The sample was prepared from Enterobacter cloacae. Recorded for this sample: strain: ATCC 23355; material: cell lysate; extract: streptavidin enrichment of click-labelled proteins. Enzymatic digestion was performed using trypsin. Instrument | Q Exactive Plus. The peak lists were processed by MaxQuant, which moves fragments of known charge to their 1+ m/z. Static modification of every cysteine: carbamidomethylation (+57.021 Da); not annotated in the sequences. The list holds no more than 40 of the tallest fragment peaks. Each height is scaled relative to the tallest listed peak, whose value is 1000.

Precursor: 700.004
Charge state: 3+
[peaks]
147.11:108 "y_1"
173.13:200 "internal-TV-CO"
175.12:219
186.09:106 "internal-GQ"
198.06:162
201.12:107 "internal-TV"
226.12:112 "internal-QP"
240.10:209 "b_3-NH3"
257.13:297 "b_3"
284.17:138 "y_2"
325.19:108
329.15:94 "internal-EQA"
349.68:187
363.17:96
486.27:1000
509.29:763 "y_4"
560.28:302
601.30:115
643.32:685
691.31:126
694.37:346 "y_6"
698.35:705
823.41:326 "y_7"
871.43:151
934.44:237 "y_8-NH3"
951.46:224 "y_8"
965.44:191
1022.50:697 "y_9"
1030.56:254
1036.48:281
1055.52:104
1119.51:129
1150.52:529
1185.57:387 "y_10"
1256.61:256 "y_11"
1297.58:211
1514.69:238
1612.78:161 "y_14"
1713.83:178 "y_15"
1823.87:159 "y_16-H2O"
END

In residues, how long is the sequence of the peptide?
Number of residues: 19.

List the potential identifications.
GAQQTVEQAYAQEGQPQHK
Conf.: almost certain
Alternatives: none close

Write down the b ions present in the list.
b3.

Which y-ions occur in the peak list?
y1, y2, y4, y6, y7, y8, y9, y10, y11, y14 and y15.

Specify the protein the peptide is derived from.
UDP-N-acetylglucosamine--N-acetylmuramyl-(pentapeptide) pyrophosphoryl-undecaprenol N-acetylglucosamine transferase (murG, A0A7H8U953), residues 220 to 238.